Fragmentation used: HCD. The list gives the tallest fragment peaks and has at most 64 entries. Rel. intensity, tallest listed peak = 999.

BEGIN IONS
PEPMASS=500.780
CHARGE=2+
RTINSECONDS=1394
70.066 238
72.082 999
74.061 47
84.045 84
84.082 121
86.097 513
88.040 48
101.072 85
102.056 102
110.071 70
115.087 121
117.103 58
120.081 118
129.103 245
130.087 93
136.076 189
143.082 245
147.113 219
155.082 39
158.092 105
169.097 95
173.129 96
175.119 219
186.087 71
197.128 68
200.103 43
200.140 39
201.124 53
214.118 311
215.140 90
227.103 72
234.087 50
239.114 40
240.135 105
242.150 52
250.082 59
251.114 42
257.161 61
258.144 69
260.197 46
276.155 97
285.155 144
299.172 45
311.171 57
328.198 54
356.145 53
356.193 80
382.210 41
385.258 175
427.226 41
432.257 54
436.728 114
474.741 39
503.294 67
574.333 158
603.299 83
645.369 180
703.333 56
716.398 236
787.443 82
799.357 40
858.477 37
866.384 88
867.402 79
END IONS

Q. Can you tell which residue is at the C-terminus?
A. Residue: lysine (K).

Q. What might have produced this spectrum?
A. AAAAAAAAREK
Probability correct: 98%
Other possibilities: none in contention

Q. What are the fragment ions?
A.
84.045 immonium E-H2O
84.082 immonium K-NH3
102.056 immonium E
115.087 a2
129.103 y1-H2O
130.087 y1-NH3
143.082 b2
147.113 y1
214.118 b3
257.161 a4
258.144 y2-H2O
276.155 y2
285.155 b4
328.198 a5
356.193 b5
427.226 b6
432.257 y3
503.294 y4
574.333 y5
645.369 y6
716.398 y7
787.443 y8
858.477 y9

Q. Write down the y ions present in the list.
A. y1, y2, y3, y4, y5, y6, y7, y8 and y9.

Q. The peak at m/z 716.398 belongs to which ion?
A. m/z 716.398 corresponds to y7, i.e. the last 7 residues (AAAAREK), charge 1+.

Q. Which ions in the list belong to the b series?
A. b2, b3, b4, b5 and b6.